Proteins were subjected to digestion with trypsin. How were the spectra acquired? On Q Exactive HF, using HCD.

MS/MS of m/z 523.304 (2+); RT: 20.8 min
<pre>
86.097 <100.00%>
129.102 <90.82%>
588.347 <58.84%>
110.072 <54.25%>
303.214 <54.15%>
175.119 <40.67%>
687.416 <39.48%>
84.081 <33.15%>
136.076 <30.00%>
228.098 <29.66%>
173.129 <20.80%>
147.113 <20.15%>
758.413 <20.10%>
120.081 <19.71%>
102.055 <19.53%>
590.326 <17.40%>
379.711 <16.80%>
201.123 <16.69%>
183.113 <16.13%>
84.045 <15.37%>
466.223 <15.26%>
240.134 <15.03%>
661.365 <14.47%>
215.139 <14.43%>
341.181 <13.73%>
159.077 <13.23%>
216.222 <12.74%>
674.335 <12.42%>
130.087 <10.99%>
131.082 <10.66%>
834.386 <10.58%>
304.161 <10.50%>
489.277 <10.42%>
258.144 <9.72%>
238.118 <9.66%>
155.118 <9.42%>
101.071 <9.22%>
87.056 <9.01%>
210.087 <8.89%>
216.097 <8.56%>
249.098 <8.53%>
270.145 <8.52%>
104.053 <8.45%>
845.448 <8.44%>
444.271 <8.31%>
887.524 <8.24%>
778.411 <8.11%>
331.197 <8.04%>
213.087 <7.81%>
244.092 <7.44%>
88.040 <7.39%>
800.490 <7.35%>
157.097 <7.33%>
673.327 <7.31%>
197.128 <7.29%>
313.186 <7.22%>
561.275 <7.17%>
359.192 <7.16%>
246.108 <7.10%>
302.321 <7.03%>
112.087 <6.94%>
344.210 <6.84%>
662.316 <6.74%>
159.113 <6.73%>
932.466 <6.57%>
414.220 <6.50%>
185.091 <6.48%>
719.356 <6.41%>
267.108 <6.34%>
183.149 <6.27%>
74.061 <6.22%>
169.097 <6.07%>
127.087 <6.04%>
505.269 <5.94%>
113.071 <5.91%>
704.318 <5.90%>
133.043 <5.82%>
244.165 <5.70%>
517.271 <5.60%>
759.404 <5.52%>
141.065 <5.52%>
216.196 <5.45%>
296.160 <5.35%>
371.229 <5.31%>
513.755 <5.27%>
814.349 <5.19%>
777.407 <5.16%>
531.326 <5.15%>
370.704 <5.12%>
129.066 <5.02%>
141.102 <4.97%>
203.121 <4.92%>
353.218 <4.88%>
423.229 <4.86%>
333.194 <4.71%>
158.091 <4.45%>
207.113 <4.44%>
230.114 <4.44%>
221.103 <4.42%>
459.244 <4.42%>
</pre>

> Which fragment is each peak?
175.12: y1, 303.21: y2, 531.33: y4, 588.35: y5, 687.42: y6, 344.21: y6(2+), 800.49: y7, 887.52: y8, 444.27: y8(2+), 159.08: b2, 246.11: b3, 359.19: b4, 158.09: y1-17, 141.07: b2-18, 228.10: b3-18, 341.18: b4-18, 131.08: a2, 331.20: a4, 74.06: imm T, 84.08: imm K-17, 86.10: imm L/I, 88.04: imm D, 112.09: imm R-17

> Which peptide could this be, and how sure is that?
GTSLVGLDKR
Match probability: 0.99
Looks chimeric with: LSSPATLNSR (2+), giving 201.12: b2, 489.28: y4, 590.33: y5, 661.37: y6, 758.41: y7, 845.45: y8